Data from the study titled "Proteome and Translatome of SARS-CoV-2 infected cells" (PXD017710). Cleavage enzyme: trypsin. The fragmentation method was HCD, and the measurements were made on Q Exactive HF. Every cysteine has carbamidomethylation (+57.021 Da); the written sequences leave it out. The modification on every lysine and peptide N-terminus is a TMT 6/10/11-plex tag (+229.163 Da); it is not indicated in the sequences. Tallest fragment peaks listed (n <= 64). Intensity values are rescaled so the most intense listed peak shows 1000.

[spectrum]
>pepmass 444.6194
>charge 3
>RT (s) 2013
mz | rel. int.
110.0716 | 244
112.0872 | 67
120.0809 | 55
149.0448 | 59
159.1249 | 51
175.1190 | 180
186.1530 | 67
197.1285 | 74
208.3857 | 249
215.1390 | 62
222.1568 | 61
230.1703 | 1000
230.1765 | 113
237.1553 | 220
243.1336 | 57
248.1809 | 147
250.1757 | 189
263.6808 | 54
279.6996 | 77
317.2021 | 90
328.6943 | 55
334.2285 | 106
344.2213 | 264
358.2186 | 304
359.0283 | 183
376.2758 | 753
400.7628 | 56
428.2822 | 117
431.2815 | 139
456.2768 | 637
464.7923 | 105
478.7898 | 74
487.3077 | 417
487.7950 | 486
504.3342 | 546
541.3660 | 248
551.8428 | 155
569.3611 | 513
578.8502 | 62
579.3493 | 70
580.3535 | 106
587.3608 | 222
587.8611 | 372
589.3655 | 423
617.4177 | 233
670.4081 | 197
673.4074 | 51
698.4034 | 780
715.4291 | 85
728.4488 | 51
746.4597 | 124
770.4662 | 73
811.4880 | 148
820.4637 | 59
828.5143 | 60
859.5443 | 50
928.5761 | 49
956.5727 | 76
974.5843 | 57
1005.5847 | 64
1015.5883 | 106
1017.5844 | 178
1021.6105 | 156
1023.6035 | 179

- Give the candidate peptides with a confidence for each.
  1) SRLELQK, very high

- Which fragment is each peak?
  R-17 immonium = 112.0872, internal-LE-28 = 215.1390, intact tag = 230.1703, b2^2+ = 237.1553, internal-LE = 243.1336, b1 = 317.2021, b4^2+ = 358.2186, y1 = 376.2758, b2-17 = 456.2768, b6^2+ = 478.7898, y2-17 = 487.3077, y2 = 504.3342, b3-17 = 569.3611, y3 = 617.4177, b4-17 = 698.4034, b4 = 715.4291, y4-18 = 728.4488, y4 = 746.4597, b5-17 = 811.4880, b5 = 828.5143, y5 = 859.5443, a6 = 928.5761, b6 = 956.5727

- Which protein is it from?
  Structural maintenance of chromosomes protein 3 (SMC3, Q9UQE7), residues 674 to 680.